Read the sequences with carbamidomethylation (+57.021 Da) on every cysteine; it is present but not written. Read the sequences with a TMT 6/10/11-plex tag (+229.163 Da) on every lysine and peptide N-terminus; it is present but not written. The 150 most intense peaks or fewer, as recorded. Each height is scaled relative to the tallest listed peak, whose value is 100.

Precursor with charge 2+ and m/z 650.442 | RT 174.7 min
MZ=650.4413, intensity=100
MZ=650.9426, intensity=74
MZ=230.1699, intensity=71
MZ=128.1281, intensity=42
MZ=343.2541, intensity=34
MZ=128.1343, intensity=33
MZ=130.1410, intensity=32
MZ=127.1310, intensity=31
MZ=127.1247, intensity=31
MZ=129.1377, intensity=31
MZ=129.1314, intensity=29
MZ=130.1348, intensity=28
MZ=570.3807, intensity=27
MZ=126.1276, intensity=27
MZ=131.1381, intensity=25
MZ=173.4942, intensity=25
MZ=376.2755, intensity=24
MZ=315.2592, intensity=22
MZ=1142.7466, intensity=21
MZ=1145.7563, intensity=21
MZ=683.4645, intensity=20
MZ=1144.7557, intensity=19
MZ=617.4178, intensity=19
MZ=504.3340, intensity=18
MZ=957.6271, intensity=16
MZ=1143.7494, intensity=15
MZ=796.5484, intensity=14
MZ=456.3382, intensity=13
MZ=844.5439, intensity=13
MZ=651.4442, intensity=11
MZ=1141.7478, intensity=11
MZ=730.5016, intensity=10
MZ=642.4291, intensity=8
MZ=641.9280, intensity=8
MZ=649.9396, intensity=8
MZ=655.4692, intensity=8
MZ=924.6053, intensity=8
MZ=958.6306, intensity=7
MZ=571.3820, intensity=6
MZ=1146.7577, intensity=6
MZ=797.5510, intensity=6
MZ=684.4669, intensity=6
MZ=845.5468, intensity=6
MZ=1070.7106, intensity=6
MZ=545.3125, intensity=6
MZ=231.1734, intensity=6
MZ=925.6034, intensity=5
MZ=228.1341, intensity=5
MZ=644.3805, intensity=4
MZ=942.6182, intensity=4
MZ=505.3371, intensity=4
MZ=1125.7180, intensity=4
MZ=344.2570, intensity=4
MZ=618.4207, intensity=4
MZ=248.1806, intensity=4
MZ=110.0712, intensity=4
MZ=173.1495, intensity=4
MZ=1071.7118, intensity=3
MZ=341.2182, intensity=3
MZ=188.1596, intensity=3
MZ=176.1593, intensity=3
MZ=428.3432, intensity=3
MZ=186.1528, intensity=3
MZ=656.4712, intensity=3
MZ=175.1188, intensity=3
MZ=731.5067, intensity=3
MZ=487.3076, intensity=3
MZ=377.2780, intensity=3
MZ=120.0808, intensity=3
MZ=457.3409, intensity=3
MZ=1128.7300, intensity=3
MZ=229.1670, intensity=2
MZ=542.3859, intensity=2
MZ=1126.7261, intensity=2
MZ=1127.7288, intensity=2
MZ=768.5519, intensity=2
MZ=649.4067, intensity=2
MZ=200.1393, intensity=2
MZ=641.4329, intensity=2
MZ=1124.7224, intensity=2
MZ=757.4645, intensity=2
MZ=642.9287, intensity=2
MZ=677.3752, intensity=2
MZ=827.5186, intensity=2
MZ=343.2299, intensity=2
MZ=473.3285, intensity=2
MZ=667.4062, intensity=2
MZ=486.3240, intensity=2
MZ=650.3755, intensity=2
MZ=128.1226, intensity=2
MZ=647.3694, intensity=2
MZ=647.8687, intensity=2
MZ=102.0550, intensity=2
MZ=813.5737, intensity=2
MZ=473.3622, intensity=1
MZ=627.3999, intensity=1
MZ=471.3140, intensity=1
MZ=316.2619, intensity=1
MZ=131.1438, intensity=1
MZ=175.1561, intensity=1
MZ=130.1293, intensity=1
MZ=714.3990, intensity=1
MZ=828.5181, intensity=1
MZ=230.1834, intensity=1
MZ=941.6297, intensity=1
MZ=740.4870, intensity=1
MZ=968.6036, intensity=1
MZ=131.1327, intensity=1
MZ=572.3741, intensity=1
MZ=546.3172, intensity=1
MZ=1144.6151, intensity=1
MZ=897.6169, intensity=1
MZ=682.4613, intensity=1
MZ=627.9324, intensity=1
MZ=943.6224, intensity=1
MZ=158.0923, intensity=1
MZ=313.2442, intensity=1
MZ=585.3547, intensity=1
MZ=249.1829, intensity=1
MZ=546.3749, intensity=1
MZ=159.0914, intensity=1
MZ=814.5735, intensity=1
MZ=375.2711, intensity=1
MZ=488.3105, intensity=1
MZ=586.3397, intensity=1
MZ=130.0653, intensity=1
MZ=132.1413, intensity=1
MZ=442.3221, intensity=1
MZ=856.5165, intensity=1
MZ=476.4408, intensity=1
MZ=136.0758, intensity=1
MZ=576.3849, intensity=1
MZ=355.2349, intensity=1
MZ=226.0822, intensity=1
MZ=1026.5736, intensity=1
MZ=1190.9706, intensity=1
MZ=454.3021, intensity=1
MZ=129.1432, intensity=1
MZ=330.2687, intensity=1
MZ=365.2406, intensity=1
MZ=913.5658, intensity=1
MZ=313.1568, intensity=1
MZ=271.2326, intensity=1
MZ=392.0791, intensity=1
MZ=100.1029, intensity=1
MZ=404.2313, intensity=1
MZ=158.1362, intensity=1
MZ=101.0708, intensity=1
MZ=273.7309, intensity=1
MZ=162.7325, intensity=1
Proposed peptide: LLNLLQK - 99%
Mods: only the fixed ones | Formula: C55[13C]8H112N12[15N]2O14 | Monoisotopic mass: 1298.8692 Da | Share of listed intensity explained: 78% | Backbone bonds with an ion: 6 of 6 | Precursor neutral mass: 1298.869 Da
Marked peaks: imm(Q) 101.0708, tag reporter 126.1276, tag reporter 127.1247, tag reporter 127.1310, tag reporter 128.1226, tag reporter 128.1281, tag reporter 128.1343, tag reporter 129.1314, tag reporter 129.1377, tag reporter 129.1432, tag reporter 130.1293, tag reporter 130.1348, tag reporter 130.1410, tag reporter 131.1327, tag reporter 131.1381, tag reporter 131.1438, tag reporter iso1 132.1413, LN-28 internal 200.1393, LN internal 228.1341, cleaved tag 230.1699, cleaved tag iso1 231.1734, a1 315.2592, a1 iso1 316.2619, LNL internal 341.2182, b1 343.2541, b1 iso1 344.2570, LLQ internal 355.2349, y1 376.2755, y1 iso1 377.2780, a2 428.3432, LNLL internal 454.3021, b2 456.3382, b2 iso1 457.3409, y2-18 486.3240, y2-17 487.3076, y2-17 iso1 488.3105, y2 504.3340, y2 iso1 505.3371, a3 542.3859, b3 570.3807, b3 iso1 571.3820, y3 617.4178, y3 iso1 618.4207, precursor-18^2 641.4329, precursor-17^2 641.9280, precursor-17^2 iso1 642.4291, precursor-17^2 iso2 642.9287, precursor^2 650.4413, precursor^2 iso1 650.9426, precursor^2 iso2 651.4442, a4 655.4692, a4 iso1 656.4712, b4 683.4645, b4 iso1 684.4669, y4 730.5016, y4 iso1 731.5067, a5 768.5519, b5 796.5484, b5 iso1 797.5510, y5-17 827.5186, y5-17 iso1 828.5181, y5 844.5439, y5 iso1 845.5468, b6 924.6053, b6 iso1 925.6034, y6 957.6271, y6 iso1 958.6306

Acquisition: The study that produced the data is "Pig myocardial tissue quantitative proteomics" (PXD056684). Sample source (organism): Sus scrofa domesticus. Recorded for this sample: strain: Large White; material: myocardial tissue. Digested with trypsin. Acquisition: HCD on Orbitrap Fusion.